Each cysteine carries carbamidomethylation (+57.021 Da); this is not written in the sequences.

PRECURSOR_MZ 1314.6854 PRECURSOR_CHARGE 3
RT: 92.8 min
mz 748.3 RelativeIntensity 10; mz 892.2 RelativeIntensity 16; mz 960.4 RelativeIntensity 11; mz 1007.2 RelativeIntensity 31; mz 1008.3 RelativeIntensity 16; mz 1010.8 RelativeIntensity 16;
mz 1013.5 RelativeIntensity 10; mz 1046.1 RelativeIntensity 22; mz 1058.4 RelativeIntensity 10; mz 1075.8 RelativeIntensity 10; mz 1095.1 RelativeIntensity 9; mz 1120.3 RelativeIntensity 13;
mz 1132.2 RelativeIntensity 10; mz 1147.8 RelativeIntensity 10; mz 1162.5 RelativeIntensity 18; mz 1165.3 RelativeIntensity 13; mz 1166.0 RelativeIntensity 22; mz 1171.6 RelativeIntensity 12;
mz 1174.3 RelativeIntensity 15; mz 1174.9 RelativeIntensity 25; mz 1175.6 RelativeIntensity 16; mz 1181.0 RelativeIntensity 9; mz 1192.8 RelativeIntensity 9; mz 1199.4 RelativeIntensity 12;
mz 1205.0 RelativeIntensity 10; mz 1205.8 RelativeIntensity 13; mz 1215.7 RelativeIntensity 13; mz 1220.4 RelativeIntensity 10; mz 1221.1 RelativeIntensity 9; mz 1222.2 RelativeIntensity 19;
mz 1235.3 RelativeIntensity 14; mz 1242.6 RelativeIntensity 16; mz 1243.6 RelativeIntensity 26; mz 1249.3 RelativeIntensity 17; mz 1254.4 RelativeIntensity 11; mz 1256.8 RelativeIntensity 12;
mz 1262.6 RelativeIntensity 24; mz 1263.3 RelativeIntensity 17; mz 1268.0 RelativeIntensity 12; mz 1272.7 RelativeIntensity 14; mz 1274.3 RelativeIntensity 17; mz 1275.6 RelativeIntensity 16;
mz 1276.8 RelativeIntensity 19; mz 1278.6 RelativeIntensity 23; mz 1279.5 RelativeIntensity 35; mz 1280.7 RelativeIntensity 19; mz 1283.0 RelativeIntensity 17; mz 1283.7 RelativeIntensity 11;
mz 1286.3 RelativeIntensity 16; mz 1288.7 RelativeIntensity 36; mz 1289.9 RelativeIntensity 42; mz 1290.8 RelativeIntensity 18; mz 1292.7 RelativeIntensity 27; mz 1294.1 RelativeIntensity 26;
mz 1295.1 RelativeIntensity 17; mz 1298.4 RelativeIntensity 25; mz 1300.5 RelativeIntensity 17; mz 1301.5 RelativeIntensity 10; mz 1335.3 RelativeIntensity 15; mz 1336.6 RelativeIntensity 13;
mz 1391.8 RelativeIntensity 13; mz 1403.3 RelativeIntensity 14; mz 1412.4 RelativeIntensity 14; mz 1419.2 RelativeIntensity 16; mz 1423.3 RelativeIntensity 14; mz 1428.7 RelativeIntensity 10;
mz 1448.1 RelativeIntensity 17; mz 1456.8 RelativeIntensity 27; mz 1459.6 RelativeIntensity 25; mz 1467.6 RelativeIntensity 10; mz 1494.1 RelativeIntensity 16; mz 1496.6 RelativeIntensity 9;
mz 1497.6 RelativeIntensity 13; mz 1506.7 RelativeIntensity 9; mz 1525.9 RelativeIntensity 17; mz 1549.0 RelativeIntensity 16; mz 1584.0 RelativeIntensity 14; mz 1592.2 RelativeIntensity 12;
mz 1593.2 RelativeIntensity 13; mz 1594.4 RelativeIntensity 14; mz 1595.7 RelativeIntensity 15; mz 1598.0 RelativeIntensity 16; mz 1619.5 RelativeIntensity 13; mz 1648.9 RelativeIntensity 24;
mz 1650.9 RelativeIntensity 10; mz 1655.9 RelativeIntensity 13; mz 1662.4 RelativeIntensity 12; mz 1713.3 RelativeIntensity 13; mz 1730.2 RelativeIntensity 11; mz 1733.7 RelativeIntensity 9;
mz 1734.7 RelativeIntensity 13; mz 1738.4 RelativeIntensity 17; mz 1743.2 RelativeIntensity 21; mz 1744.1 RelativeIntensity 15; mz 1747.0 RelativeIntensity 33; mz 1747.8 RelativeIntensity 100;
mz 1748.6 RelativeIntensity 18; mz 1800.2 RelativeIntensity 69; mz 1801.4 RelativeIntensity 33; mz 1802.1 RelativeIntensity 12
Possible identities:
1. STFLPVLSSVQNLAHPPEVVLTDFQTLDGSQYNPVK selected as M+1 0.90
Modifications: none; Elemental formula: C179H278N44O56; Calculated monoisotopic mass: 3940.0258 Da; Share of listed intensity explained: 18%; Bonds covered: 11 of 35; Neutral mass: 3941.034 Da (M+1 peak); Residues whose order the peaks leave open: S1-L4, P5-V6, S9-Q11, N12-A14, P16-L27, D28-S30, Q31-Y32, P34-K36
Fragment ions: y(6) at 748.3 | y(9) at 1007.2 | y(9) 13C at 1008.3 | y(21) 2+ at 1174.3 | y(22) 2+ at 1242.6 | y(35)-H2O 3+ at 1279.5 | y(25) 2+ at 1391.8 | y(28) 2+ at 1549.0 | y(29) 2+ at 1592.2 | y(30) 2+ at 1648.9 | b(32) 2+ at 1743.2 | y(32) 2+ at 1747.0 | b(33) 2+ at 1800.2

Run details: Digestion enzyme: trypsin. Fragmentation = CID. The fragment scans are low resolution (about ±0.5 m/z).